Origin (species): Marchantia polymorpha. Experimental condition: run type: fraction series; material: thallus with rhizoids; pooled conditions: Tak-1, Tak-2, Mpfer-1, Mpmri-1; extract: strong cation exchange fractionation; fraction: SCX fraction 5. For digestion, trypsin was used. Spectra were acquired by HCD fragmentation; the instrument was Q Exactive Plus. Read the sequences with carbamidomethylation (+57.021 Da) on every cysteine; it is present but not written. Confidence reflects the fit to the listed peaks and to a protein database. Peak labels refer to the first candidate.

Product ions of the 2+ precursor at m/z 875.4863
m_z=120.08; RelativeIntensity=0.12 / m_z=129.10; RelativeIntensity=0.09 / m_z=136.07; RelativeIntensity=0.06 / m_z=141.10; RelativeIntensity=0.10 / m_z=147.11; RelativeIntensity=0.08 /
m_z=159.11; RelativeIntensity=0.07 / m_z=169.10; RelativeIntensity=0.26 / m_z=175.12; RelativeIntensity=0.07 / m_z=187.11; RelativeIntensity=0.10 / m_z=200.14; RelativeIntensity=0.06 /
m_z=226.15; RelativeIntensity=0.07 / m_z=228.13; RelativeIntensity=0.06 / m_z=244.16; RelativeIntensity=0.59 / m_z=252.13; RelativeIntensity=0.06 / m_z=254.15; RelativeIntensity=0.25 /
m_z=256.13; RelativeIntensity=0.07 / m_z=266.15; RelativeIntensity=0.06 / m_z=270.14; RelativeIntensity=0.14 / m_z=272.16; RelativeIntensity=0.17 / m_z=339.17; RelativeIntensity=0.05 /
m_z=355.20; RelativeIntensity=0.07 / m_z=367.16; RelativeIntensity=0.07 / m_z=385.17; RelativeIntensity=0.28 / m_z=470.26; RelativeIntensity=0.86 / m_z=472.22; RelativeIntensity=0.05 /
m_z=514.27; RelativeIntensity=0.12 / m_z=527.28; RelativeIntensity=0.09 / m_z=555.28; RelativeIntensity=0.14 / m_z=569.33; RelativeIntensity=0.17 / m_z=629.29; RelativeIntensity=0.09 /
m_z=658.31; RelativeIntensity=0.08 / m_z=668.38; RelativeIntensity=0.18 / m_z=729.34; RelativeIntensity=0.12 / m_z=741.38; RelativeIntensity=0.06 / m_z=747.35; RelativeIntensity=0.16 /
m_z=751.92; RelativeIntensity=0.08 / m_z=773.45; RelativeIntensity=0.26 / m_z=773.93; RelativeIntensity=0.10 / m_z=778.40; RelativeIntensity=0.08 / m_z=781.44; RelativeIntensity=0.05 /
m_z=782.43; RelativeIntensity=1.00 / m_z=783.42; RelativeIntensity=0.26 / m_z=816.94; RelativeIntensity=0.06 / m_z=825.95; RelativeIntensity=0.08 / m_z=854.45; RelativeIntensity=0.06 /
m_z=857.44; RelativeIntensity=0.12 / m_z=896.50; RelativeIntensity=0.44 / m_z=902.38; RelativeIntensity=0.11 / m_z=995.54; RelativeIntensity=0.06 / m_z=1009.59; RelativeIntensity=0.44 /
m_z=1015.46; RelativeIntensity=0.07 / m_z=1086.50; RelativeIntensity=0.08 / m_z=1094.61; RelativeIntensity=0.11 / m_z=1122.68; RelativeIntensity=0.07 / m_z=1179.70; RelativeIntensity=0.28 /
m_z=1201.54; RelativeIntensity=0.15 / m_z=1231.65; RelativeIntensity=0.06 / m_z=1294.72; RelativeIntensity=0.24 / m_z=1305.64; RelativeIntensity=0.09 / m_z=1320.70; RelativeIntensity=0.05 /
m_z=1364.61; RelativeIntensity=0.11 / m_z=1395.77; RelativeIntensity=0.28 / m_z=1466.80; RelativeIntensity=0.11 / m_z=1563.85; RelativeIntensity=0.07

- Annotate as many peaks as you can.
  147.11 -> y1 +K, 244.16 -> y2 +P, 470.26 -> y4 +PE, 569.33 -> y5 +V, 783.42 -> y7 +DV, 896.50 -> y8 +L, 1009.59 -> y9 +L, 1122.68 -> y10 +L, 1179.70 -> y11 +G, 1294.72 -> y12 +D, 1395.77 -> y13 +T, 1466.80 -> y14 +A, 1563.85 -> y15 +P, 782.43 -> y15(2+), 825.95 -> y16(2+) +S, 187.11 -> b2 +VS, 355.20 -> b4 +PA, 741.38 -> b8, 854.45 -> b9 +L, 129.10 -> y1-18, 226.15 -> y2-18, 816.94 -> y16-18(2+), 169.10 -> b2-18, 266.15 -> b3-18, 159.11 -> a2, 252.13 -> internal PAT-18, 256.13 -> internal SPA, 270.14 -> internal PAT, 385.17 -> internal PATD, 555.28 -> internal PATDGL

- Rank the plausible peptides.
  VSPATDGLLLDVVPEPK, probability 0.99

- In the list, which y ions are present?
  y1, y2, y4, y5, y7, y8, y9, y10, y11, y12, y13, y14, y15 and y16.